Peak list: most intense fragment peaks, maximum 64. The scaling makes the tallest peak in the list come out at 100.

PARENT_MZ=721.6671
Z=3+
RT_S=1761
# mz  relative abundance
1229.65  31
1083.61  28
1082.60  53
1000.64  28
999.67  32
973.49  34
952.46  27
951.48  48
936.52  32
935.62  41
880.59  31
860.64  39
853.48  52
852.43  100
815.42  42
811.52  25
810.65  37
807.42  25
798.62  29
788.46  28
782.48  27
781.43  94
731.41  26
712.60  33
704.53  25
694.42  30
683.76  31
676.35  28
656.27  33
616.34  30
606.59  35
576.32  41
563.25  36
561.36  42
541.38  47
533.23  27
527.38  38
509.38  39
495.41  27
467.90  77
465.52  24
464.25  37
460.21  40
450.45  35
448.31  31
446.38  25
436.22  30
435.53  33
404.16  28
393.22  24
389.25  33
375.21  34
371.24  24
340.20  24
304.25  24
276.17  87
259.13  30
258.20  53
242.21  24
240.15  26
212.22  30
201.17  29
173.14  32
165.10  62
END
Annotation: 276.17 -> y2 +EK, 389.25 -> y3 +I, 460.21 -> y4 +A, 561.36 -> y5 +T, 781.43 -> y7 +GY, 852.43 -> y8 +A, 951.48 -> y9 +V, 1082.60 -> y10 +M, 1229.65 -> y11 +F, 683.76 -> y12++ +H, 880.59 -> y15++ +YTE, 404.16 -> b3 +M(+15.99)QQ, 467.90 -> b7++, 541.38 -> b8++ +F, 656.27 -> b10++ +MV, 371.24 -> y3-H2O, 782.48 -> y7 13C, 853.48 -> y8 13C, 952.46 -> y9 13C, 1083.61 -> y10 13C
Possible sequences:
* M(+15.99)QQYTEHFMVAGYTAIEK, 0.99
Modified residues: oxidation on M1
Chemical formula: C96H143N23O30S2
Calculated monoisotopic mass: 2161.9813 Da
Precursor error: -0.8 ppm
Intensity explained: 40%
Bonds covered: 11 of 17
Species: Mus musculus

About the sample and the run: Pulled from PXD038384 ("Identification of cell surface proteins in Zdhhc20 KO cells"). Origin (species): Mus musculus. Conditions of this sample: material: pancreatic cancer cells; genotype: wild type (parental); extract: cell surface biotinylation enrichment. Proteins were proteolysed with trypsin. Recorded with HCD fragmentation (instrument: Orbitrap Fusion Lumos). Low-resolution MS/MS; allow 0.5 m/z on fragment masses.